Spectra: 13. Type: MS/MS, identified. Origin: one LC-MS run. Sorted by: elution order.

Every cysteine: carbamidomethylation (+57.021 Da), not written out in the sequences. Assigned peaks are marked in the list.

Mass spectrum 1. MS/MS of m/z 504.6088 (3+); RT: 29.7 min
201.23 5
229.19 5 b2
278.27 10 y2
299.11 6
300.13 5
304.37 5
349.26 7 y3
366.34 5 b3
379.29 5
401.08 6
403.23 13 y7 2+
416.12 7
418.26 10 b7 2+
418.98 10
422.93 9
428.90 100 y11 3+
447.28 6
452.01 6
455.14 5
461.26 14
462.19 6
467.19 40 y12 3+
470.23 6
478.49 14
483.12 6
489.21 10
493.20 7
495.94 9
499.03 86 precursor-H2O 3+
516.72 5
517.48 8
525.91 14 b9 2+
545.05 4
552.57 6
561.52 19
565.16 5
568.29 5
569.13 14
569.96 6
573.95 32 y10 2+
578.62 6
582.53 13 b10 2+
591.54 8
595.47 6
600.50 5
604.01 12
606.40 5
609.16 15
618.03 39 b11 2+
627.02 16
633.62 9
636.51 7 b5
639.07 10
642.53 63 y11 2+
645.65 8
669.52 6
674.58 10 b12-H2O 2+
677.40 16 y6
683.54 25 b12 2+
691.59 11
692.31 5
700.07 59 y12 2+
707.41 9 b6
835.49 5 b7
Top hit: LDHNRAKSQIAMK [confident]

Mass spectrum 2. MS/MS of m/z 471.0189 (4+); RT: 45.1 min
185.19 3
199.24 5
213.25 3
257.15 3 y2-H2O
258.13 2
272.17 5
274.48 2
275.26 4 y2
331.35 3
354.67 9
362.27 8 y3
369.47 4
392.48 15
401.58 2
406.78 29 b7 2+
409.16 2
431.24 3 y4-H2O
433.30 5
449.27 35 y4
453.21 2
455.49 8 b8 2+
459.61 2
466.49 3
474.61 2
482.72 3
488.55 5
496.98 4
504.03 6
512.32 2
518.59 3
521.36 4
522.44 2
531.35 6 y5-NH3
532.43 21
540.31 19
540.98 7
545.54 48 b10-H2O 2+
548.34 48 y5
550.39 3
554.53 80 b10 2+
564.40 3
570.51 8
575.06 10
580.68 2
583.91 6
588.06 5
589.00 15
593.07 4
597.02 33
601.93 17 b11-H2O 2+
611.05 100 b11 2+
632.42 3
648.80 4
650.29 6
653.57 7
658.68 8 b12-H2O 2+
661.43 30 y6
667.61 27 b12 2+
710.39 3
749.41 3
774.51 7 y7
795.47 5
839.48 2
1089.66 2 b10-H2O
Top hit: DARREALPPTIIVSSQK [confident]

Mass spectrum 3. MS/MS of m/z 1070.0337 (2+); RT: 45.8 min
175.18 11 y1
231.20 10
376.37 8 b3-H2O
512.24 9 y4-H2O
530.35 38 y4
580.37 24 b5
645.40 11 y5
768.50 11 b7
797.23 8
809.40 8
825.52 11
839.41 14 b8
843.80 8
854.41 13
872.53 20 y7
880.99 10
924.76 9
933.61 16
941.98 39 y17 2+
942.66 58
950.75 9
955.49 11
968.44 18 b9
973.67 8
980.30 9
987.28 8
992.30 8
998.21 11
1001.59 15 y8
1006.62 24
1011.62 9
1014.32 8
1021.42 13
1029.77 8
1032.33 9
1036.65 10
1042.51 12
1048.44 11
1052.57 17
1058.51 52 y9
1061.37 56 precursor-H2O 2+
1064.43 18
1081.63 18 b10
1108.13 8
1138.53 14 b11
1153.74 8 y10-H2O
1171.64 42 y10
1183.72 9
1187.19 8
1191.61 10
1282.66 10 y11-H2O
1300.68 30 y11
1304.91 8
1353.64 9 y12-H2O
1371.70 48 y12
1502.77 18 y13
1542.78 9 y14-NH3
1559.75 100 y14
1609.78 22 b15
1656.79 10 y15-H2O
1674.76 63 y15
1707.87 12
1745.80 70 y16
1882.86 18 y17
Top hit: KKHADGMAELGEQVDNLQR [confident]

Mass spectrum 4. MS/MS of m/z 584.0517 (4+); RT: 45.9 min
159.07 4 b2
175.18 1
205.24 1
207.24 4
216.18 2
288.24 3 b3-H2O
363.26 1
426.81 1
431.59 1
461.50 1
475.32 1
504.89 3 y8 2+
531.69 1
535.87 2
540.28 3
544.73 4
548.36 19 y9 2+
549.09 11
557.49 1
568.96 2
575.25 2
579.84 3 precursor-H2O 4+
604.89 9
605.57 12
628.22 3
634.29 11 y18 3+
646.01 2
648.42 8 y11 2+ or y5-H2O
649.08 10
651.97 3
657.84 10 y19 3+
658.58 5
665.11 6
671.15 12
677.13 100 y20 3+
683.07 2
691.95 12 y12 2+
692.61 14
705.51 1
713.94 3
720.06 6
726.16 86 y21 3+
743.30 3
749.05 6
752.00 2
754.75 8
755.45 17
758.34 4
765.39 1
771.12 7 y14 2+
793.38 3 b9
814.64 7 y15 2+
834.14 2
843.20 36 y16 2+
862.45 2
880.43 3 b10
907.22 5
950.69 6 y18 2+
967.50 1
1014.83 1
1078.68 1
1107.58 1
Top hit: ASFGASKGSSASSISSRVYQVTR [confident]

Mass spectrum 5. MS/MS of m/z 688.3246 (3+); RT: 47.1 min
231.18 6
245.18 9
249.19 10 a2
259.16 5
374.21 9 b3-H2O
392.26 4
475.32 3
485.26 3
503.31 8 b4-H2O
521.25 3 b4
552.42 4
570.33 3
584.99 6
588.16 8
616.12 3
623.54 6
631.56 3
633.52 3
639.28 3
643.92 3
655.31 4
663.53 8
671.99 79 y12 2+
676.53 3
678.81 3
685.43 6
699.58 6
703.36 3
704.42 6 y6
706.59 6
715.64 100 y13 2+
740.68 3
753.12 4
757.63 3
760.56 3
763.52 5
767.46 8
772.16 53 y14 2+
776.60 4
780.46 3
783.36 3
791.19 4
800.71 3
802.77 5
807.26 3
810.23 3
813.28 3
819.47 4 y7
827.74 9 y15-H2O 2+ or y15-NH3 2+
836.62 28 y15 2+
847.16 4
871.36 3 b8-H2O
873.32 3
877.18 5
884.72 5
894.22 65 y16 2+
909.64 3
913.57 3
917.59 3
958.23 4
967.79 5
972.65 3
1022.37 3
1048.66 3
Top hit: EFDELSPAAQRDACLNAR [confident]

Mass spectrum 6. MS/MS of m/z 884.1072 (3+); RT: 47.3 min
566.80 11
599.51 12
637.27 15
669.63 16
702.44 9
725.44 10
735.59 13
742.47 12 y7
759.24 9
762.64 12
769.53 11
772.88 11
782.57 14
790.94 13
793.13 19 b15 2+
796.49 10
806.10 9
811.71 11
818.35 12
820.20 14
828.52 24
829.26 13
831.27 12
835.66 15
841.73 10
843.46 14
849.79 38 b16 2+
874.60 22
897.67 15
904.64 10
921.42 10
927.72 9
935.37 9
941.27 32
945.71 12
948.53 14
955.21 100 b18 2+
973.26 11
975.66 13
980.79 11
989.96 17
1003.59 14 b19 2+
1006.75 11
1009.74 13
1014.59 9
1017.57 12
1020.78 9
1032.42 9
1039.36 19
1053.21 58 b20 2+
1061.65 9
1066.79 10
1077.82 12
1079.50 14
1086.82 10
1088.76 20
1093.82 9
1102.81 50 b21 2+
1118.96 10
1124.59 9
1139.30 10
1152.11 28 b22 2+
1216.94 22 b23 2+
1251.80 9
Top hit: KRPADEARGSSDGQENPLPVVVEAE [fairly confident]

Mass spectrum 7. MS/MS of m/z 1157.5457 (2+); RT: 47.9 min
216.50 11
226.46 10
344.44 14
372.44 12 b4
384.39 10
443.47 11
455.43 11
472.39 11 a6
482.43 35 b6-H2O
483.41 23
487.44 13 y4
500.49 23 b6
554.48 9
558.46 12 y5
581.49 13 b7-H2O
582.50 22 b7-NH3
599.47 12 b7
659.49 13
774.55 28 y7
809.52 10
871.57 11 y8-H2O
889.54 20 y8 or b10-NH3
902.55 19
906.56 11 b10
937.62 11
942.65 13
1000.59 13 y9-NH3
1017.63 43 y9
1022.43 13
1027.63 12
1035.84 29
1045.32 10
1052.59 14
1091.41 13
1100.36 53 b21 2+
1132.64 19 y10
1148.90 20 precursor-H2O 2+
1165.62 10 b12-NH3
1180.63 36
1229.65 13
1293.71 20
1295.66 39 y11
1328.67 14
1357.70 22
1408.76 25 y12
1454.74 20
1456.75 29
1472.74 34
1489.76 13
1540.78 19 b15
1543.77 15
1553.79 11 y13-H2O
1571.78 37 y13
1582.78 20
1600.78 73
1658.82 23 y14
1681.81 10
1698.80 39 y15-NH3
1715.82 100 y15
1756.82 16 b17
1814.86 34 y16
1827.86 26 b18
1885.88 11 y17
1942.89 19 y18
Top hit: GVNTGAVGSYIYDKDSEAKDQP [confident]

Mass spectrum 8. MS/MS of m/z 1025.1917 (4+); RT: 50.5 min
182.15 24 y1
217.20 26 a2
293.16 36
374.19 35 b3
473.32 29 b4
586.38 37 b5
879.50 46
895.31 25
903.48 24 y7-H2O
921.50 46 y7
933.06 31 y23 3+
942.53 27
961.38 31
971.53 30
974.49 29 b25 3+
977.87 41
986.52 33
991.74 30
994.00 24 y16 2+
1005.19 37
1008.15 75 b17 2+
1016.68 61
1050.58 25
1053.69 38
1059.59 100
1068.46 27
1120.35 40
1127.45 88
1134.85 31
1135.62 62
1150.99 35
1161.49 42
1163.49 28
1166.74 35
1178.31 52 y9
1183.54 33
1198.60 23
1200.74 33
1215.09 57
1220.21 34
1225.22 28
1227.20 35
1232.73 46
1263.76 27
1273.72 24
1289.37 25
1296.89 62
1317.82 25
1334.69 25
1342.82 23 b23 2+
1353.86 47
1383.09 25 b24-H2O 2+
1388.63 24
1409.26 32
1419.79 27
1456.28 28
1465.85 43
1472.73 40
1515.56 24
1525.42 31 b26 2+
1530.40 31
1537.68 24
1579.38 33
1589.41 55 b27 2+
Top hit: LMEVLYASEEHESHTEEPEGEEQVHEQPQQQEEY [fairly confident]

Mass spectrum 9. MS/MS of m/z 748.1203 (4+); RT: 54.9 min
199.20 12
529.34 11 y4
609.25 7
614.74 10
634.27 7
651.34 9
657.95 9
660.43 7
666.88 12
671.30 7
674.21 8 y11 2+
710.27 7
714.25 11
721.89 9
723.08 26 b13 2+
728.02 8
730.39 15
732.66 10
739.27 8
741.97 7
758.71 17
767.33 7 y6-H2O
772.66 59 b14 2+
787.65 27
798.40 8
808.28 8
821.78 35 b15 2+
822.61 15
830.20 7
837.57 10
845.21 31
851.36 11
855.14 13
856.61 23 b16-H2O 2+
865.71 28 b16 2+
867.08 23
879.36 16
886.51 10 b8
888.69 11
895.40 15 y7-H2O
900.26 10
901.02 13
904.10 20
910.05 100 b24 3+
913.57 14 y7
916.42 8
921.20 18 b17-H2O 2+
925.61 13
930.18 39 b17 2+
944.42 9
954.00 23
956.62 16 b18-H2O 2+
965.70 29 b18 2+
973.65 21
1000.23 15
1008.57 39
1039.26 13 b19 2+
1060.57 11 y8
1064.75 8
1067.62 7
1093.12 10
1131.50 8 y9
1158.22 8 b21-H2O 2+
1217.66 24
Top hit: TVTIKTIETRDGEVVSEAM[Oxidation]QQQHEML [fairly confident]

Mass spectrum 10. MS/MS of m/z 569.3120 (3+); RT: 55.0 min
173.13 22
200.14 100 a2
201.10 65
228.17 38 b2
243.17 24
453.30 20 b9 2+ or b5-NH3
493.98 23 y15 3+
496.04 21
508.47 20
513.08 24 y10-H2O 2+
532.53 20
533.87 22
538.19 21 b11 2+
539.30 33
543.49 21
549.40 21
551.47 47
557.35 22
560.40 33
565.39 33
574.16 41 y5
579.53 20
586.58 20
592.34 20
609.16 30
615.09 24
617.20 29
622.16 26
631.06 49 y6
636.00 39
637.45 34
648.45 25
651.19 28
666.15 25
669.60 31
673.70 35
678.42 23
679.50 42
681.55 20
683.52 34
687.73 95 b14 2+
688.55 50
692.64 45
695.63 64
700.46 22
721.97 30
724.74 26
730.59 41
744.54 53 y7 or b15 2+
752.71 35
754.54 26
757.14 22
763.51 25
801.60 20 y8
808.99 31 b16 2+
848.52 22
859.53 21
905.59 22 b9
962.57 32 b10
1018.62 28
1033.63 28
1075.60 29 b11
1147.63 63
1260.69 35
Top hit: NINAGGHKLGLGLELEA [fairly confident]

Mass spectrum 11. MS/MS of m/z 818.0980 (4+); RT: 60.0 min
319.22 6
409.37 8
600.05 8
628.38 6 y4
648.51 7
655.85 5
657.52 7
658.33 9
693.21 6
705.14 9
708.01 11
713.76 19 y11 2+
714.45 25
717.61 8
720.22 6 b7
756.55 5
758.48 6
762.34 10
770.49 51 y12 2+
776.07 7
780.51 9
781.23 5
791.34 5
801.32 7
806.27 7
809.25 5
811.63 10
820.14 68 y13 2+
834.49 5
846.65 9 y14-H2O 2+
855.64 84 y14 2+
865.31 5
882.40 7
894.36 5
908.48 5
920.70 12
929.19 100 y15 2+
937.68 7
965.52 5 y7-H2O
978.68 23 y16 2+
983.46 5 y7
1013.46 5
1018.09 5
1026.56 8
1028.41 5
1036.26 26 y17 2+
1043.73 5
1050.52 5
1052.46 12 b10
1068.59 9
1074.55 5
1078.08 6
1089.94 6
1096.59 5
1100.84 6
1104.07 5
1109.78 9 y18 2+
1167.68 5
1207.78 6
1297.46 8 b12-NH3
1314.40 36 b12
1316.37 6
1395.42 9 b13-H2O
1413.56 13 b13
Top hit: ASEGM[Oxidation]NNGCDFDVFAVINNNTPEEHRCR [fairly confident]

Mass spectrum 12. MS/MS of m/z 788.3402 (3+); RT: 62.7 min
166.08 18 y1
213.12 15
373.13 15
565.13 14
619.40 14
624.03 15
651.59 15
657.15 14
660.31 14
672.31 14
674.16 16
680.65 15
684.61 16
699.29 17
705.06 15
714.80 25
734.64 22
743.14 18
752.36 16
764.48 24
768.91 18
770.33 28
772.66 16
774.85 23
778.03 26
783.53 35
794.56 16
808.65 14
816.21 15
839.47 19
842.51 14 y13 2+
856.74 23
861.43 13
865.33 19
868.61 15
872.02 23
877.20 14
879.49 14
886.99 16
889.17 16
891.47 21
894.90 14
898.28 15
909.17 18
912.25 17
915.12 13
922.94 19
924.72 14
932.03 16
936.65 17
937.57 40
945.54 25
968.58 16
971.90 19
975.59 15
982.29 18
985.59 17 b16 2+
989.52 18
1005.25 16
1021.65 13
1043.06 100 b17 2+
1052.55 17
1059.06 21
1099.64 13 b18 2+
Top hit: GGYWESKEKQDWSMCPDIF [fairly confident]

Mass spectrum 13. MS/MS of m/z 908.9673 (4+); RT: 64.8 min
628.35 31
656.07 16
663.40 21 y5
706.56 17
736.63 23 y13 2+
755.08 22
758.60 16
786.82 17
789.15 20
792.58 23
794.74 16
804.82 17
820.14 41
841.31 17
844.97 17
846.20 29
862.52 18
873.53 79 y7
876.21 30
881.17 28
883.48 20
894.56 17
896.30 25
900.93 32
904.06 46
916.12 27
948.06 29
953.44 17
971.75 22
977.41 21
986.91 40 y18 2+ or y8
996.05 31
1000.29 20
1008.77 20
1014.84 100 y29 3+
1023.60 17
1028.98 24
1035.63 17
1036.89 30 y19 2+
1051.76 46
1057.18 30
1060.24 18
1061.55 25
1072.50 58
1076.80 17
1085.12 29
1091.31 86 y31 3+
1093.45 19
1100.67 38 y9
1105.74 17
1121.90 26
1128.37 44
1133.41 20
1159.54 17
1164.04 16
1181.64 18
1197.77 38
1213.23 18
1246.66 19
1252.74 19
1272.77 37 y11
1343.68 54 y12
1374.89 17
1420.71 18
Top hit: AYQTQGGSGNYLHLAVSATELKAGDNLPINFNLR [confident]

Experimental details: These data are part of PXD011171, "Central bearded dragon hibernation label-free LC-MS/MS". This one is from Pogona vitticeps. The peptides result from digestion with trypsin. Which instrument? Orbitrap Fusion Lumos. Fragment masses are of low resolution, good to about 0.5 m/z.